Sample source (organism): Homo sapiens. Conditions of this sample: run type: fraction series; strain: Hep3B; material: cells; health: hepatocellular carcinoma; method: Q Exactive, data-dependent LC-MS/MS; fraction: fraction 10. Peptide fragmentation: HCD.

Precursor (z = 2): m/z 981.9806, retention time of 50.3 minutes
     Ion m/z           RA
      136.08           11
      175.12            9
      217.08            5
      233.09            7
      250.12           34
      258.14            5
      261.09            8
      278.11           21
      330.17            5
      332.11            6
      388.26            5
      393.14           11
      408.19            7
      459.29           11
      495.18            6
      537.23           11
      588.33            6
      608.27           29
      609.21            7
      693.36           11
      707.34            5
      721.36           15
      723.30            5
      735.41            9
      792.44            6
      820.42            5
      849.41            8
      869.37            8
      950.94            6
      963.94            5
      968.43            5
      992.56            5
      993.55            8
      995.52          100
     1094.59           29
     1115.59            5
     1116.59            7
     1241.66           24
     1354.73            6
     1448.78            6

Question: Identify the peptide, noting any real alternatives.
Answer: NYDTDLFVPYFEAIQK, 0.99

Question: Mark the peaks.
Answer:
Imm-Y 136.08
int(DT) 217.08
a2 250.12
y2-17 258.14
b2-17 261.09
b2 278.11
int(TDL) 330.17
int(DTD) 332.11
y3 388.26
b3 393.14
int(PYF) 408.19
y4 459.29
int(PYFE) 537.23
y5 588.33
int(PYFEA) 608.27
b5 609.21
int(PYFEAI) 721.36
y6 735.41
b7 869.37
b8 968.43
y8 995.52
y9 1094.59
y10 1241.66
y11 1354.73

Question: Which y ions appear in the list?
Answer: y3, y4, y5, y6, y8, y9, y10 and y11.

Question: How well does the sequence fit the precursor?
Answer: +2.8 ppm, based on a calculated m/z of 981.9778.

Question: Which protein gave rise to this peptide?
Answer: Alanine--tRNA ligase, cytoplasmic (AARS1, P49588), residues 257 to 272.

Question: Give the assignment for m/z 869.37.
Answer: The ion at m/z 869.37 is b7, corresponding to the first 7 residues (NYDTDLF), charge 1+.